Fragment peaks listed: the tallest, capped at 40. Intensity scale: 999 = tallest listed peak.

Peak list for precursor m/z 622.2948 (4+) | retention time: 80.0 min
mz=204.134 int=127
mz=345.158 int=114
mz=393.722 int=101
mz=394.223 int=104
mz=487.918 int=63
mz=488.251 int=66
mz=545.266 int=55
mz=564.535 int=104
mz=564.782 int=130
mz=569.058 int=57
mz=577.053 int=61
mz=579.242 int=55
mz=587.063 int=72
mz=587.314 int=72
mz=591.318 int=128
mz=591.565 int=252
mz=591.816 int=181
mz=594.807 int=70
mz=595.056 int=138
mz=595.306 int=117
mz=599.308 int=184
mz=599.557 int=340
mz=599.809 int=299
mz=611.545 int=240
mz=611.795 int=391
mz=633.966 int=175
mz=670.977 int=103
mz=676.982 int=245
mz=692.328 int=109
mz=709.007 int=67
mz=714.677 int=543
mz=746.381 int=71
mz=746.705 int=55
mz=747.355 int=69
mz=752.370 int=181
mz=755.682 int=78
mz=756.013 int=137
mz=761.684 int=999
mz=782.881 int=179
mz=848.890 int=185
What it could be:
* [Carbamyl]-GMIIEHEGDRPASKTEIEMDGK, 30%
Marked peaks: 204.134 (y2); 345.158 (b3); 487.918 (y13^3+); 488.251 (y13^3+ isotope); 545.266 (y15^3+); 579.242 (y5); 633.966 (y17^3+); 676.982 (y18^3+); 692.328 (y6); 714.677 (y19^3+); 752.370 (y20^3+); 761.684 (b20^3+); 782.881 (b14^2+)

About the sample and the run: The sample was sourced from Mus musculus. Sample conditions: run type: fraction series; strain: C57BL/6; material: hippocampus; extract: synaptosome fraction; treatment: DSSO cross-linking; fraction: SCX fraction 17. Digestion was done with trypsin. Instrument = LTQ Orbitrap Elite; fragmentation = CID.